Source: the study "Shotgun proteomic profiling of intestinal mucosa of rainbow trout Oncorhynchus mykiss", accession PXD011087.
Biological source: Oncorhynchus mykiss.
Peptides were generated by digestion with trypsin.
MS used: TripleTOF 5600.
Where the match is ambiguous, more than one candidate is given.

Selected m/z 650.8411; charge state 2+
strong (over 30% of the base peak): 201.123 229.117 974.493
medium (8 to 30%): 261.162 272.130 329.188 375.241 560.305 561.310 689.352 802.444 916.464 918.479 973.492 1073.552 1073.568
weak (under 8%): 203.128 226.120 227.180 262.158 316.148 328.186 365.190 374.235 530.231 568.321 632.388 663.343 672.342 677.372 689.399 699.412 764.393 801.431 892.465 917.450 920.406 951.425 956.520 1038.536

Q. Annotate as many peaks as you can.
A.
- a2+, 201.12
- b2+, 229.12
- y10+, 973.49
- y6+, 560.31
- y9+, 916.46
- y4+, 374.24
- y8+, 801.43
- b3+, 328.19

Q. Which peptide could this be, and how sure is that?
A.
- DLVGDLQGELGGK, almost certain

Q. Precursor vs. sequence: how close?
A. The m/z should be 650.8408 in theory, so the error is +0.5 ppm.